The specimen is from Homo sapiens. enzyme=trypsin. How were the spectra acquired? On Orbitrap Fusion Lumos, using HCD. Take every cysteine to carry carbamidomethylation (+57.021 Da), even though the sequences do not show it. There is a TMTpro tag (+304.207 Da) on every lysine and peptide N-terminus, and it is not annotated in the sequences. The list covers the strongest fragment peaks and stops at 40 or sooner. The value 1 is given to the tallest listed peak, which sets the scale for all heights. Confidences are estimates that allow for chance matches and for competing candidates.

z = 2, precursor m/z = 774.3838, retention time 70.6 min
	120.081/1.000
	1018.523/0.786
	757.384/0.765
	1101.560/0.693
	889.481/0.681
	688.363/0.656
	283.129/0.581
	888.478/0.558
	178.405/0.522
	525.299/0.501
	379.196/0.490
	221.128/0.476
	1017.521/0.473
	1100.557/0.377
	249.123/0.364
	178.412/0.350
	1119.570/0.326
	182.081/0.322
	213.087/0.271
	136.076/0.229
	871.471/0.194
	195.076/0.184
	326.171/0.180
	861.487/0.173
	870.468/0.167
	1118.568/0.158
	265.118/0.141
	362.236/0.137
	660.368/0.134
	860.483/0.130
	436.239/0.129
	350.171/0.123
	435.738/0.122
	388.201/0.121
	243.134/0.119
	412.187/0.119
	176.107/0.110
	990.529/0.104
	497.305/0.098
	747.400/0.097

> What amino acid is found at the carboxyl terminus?
Y = tyrosine.

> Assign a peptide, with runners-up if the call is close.
GYYSLETFTY
Reliability: 99%

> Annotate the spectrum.
120.081  imm. F
136.076  imm. Y
182.081  y1
221.128  int TF-CO
243.134  int LE
249.123  int TF
265.118  y2-H2O
283.129  y2
350.171  int TFT
362.236  b1
412.187  y3-H2O
497.305  a2
525.299  b2
660.368  a3
688.363  b3
757.384  b4-H2O
860.483  a5
870.468  b5-H2O
888.478  b5
1017.521  b6
1100.557  b7-H2O
1118.568  b7

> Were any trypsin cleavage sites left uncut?
Zero.

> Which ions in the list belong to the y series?
y1 and y2.